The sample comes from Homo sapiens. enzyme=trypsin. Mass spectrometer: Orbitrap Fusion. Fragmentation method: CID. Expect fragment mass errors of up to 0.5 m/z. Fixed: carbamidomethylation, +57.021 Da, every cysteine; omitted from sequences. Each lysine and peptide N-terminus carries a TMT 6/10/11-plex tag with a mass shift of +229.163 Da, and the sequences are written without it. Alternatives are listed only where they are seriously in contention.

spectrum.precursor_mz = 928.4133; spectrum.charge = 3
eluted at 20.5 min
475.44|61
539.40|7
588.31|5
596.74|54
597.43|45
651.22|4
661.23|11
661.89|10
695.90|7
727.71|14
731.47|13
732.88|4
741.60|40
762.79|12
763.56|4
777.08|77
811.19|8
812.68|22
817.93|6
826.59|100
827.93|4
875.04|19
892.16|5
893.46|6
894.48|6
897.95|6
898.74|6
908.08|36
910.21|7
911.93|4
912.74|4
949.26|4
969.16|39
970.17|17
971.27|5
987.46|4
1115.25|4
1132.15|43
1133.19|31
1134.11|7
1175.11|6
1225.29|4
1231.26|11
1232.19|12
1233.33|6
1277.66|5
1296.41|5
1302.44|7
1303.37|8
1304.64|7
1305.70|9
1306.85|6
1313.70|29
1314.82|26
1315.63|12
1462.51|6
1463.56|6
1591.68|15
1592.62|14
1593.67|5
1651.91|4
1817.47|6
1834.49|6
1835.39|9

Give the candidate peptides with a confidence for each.
SCKDQDECAVYGTCSQTCR
Conf.: almost certain

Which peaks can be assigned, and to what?
475.44 b4^2+; 596.74 b6^2+; 651.22 y5; 661.23 b7^2+; 731.47 y12^2+; 741.60 b8^2+; 777.08 b9^2+; 811.19 y6; 826.59 b10^2+; 908.08 b11^2+; 949.26 b4; 969.16 y8; 970.17 y8 M+1; 1115.25 y9-17; 1132.15 y9; 1133.19 y9 M+1; 1231.26 y10; 1302.44 y11; 1303.37 b7-18; 1462.51 y12; 1463.56 b8-18; 1591.68 y13; 1592.62 y13 M+1; 1817.47 y15-17; 1834.49 y15